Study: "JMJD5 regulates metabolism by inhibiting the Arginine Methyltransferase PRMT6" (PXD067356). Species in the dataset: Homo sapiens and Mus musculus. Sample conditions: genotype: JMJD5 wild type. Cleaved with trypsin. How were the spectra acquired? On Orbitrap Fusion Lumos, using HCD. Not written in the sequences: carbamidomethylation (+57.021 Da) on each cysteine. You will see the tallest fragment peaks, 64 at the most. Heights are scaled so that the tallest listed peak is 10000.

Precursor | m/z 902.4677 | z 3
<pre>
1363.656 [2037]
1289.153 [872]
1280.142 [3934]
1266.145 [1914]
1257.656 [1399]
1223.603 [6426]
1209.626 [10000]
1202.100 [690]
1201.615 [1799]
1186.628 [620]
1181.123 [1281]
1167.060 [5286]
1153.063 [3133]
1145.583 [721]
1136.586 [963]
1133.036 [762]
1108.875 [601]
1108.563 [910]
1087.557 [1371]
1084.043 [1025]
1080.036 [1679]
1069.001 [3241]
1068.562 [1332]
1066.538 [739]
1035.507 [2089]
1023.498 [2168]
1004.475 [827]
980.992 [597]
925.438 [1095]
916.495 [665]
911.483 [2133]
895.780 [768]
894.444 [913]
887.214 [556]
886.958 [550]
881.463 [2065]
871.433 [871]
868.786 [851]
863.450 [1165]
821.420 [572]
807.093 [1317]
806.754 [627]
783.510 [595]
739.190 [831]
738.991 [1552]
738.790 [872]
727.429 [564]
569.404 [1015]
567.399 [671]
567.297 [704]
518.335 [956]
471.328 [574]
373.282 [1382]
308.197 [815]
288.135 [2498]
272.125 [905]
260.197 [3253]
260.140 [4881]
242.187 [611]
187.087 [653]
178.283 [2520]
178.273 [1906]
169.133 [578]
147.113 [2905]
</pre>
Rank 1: TWGPEQVCSFLRRGGFEEPVLLK (90%)
Molecular formula: C123H189N33O34S
Calculated mass: 2704.3795 Da
Matched intensity: 48%
Cleavages seen: 8 of 22
Species: Homo sapiens
Residues the ladder does not order: P4-E17, P19-V20
Identified fragments:
ion	m/z
y1	147.113
y2	260.197
y3	373.282
y5	569.404
y20++	1181.123
y21++	1209.626
y21+++	806.754
y22+++	868.786
b2	288.135
b17++	1004.475
b18++	1069.001
b20++	1167.060
b21++	1223.603
b22++	1280.142
y2-H2O	242.187
a2	260.140
y21+++ 13C	807.093
Probable second peptide in the scan: LRLALCSADSVAFPVLTHSTRNGLPDHTDPEDNEIVCFLK/5 at m/z 902.45, with y4 567.297, b5 567.399, b6 727.429, b10 1087.557, b11 1186.628, b12 1257.656, y11 1363.656